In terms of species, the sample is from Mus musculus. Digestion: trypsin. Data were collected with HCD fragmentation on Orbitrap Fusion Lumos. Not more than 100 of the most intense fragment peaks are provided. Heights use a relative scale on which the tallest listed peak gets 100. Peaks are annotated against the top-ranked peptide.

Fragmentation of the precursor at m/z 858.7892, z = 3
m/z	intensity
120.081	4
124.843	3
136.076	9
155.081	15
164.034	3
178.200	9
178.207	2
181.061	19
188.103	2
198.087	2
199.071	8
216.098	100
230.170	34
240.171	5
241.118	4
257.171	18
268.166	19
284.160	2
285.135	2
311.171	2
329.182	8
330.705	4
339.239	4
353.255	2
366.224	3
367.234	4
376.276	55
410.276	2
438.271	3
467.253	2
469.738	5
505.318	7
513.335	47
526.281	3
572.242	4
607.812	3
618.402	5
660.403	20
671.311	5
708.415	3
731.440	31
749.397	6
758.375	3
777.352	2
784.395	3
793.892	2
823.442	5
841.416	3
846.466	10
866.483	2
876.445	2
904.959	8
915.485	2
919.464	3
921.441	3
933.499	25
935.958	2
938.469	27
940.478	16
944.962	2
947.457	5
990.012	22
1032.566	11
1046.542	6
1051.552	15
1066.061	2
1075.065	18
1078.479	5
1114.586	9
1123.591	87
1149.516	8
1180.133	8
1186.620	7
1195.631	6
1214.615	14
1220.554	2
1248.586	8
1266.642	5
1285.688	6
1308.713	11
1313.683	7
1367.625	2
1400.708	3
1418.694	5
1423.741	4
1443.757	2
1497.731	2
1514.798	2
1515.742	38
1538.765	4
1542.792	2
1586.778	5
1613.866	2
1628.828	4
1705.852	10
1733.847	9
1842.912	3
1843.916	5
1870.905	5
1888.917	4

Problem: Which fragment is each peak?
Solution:
376.276  y1
513.335  y2
257.171  y2^2+
660.403  y3
330.705  y3^2+
731.440  y4
366.224  y4^2+
846.466  y5
933.499  y6
467.253  y6^2+
1032.566  y7
1195.631  y8
1308.713  y9
1423.741  y10
1538.765  y11
876.445  y13^2+
904.959  y14^2+
940.478  y15^2+
990.012  y16^2+
1075.065  y18^2+
1123.591  y19^2+
749.397  y19^3+
1180.133  y20^2+
216.098  b2
329.182  b3
1266.642  b13
1542.792  b15
1843.916  b18
915.485  y6-H2O
1066.061  y18-H2O^2+
1114.586  y19-H2O^2+
198.087  b2-H2O
199.071  b2-NH3
311.171  b3-H2O
188.103  a2
1514.798  a15
155.081  int PG
268.166  int LPG
285.135  int FH
367.234  int PGIV
438.271  int PGIVA
120.081  imm F
136.076  imm Y
230.170  whole tag

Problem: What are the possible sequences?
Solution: SQLPGIVAGGRDDLYVSDAFHK(tmt) (0.99)